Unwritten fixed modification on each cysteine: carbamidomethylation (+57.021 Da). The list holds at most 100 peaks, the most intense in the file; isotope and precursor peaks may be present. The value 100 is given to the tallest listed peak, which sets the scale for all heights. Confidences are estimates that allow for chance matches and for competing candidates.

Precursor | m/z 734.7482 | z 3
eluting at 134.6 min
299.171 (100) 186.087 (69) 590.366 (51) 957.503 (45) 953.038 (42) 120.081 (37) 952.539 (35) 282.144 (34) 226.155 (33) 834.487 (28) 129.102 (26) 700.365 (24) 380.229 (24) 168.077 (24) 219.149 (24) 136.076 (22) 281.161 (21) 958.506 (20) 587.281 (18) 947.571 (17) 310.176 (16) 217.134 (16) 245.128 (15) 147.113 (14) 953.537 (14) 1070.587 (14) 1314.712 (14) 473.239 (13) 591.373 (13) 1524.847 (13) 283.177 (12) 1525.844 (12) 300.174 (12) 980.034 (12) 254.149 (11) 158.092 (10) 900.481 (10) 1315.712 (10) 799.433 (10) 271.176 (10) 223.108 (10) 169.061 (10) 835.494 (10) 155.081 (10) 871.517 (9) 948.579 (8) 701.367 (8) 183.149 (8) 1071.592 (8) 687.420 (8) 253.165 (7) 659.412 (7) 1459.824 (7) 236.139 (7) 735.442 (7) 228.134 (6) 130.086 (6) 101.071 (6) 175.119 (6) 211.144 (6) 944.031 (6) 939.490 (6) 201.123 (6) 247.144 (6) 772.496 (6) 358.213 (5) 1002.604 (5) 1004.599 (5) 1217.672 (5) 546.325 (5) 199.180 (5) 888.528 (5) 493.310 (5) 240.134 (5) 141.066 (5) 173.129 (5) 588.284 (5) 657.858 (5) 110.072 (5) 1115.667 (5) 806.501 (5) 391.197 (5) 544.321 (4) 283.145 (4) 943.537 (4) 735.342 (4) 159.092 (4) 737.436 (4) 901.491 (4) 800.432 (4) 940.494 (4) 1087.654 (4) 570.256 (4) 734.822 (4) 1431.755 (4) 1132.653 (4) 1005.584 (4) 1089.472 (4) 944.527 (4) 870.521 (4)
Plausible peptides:
1. QGIPGPKPLPFLGTVLNYYK, 0.99
Explained intensity: 78% | Cleavages seen: 13 of 19 | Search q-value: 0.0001
Assignments:
  101.071 a1
  120.081 F immonium
  129.102 y1-H2O
  130.086 y1-NH3
  136.076 Y immonium
  147.113 y1
  155.081 int. PG
  158.092 a2
  168.077 b2-H2O
  169.061 b2-NH3
  173.129 int. TV-CO
  183.149 int. IP-CO
  186.087 b2
  201.123 int. TV
  211.144 int. IP
  217.134 int. PF-CO
  226.155 int. PK
  228.134 int. LN
  245.128 int. PF
  271.176 a3
  281.161 b3-H2O
  282.144 b3-NH3
  283.145 b3-NH3 13C
  283.177 int. GPK
  299.171 b3
  300.174 b3 13C
  310.176 y2
  358.213 int. LPF
  380.229 int. PGPK
  391.197 int. LNY
  473.239 y3
  570.256 y4-NH3
  587.281 y4
  588.284 y4 13C
  590.366 int. PGPKPL
  591.373 int. PGPKPL 13C
  657.858 y11++
  700.365 y5
  701.367 y5 13C
  799.433 y6
  800.432 y6 13C
  870.521 b9-H2O
  888.528 b9
  900.481 y7
  901.491 y7 13C
  939.490 y8-H2O
  940.494 y8-H2O 13C
  943.537 y17-H2O++
  944.031 y17-NH3++
  944.527 y17-NH3++ 13C
  952.539 y17++
  953.038 y17++ 13C
  953.537 y17++ 13C2
  957.503 y8
  958.506 y8 13C
  1070.587 y9
  1071.592 y9 13C
  1132.653 b11
  1314.712 y11
  1315.712 y11 13C
  1524.847 y13
  1525.844 y13 13C
Probable co-eluting peptide: FVGGSGQISEQIMVLLGDKVK [z=3] - b2 247.144, y5 546.325, y6 659.412, y7 772.496, y9 1002.604, y13 1459.824

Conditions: Sample source (organism): Mus musculus. The peptides result from digestion with trypsin.